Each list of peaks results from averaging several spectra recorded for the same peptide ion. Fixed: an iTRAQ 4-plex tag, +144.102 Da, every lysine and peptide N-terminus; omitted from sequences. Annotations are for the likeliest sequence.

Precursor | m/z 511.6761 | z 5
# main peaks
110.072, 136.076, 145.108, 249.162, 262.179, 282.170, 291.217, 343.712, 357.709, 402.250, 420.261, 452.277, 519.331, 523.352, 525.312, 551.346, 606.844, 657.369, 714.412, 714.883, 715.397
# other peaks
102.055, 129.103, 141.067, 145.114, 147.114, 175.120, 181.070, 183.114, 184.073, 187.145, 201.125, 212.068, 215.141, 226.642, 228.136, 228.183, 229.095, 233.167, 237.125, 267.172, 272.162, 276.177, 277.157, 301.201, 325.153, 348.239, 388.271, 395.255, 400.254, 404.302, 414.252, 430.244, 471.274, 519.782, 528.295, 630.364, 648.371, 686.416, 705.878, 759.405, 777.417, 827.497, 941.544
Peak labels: 102.06: E immonium, 110.07: H immonium, 136.08: Y immonium, 145.11: cleaved tag, 226.64: b3^2, 228.14: internal IN, 229.10: internal NN, 249.16: internal YI-CO, 267.17: b4-H2O^2, 276.18: b4^2, 277.16: internal YI, 282.17: b1, 291.22: y1, 357.71: b5^2, 395.26: b2, 402.25: y2-H2O, 414.25: b6^2, 420.26: y2, 452.28: b3, 471.27: b7^2, 519.33: y3, 519.78: b8-NH3^2, 523.35: a4, 525.31: y6^2, 528.30: b8^2, 551.35: b4, 606.84: y7^2, 630.36: y4-H2O, 648.37: y4, 657.37: y8^2, 686.42: a5, 705.88: y9-H2O^2, 714.41: b5, 714.88: y9^2, 715.40: y9^2 isotope, 759.41: y5-H2O, 777.42: y5, 827.50: b6, 941.54: b7
Best hit: HLGVYINNADTYKEEVEK
Chance of being right: 99%
Modifications: only the fixed ones
Molecular formula: C106[13C]9H180N27[15N]3O35
Calculated monoisotopic mass: 2553.3440 Da
Share of listed intensity explained: 81%
Bonds covered: 17 of 17
From protein: Leucine aminopeptidase (LAP, Q8IL11)
Location: 266-283
Species: Plasmodium falciparum
Order taken from the database: none

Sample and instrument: The sample was sourced from Plasmodium falciparum. Fragmentation was carried out by HCD.